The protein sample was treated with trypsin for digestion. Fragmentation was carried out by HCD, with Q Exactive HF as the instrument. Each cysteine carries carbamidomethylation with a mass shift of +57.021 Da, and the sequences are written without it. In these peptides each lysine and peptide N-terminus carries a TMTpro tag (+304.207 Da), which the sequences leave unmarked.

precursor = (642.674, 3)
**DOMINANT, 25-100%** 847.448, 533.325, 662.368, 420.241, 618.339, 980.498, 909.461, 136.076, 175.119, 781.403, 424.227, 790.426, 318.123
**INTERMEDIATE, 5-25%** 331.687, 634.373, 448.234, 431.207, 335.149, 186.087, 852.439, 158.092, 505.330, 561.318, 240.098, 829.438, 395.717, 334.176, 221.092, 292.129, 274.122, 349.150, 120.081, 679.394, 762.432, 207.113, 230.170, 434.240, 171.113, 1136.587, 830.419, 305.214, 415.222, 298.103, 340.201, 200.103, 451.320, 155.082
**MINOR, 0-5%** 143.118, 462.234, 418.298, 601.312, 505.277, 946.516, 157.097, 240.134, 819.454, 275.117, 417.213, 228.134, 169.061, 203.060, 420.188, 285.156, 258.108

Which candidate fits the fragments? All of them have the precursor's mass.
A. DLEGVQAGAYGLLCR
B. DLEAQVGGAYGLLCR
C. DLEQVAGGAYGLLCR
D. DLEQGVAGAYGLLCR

D = DLEQGVAGAYGLLCR.

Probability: 99%
Interpreted peaks:
175.119  y(1)
335.149  y(2)
448.234  y(3)
561.318  y(4)
618.339  y(5)
781.403  y(6)
852.439  y(7)
909.461  y(8)
980.498  y(9)
1136.587  y(11)
420.241  b(1)
533.325  b(2)
662.368  b(3)
790.426  b(4)
847.448  b(5)
946.516  b(6)
158.092  y(1)-NH3
318.123  y(2)-NH3
431.207  y(3)-NH3
601.312  y(5)-NH3
829.438  b(5)-H2O
830.419  b(5)-NH3
505.330  a(2)
634.373  a(3)
762.432  a(4)
819.454  a(5)
143.118  int(VA-CO)
157.097  int(GV)
171.113  int(VA)
186.087  int(QG)
200.103  int(AGA)
221.092  int(YG)
228.134  int(GVA)
240.098  int(EQ-H2O)
258.108  int(EQ)
274.122  int(LC)
285.156  int(QGV)
292.129  int(GAY)
334.176  int(YGL)
349.150  int(GAYG)
136.076  imm. Y
305.214  intact tag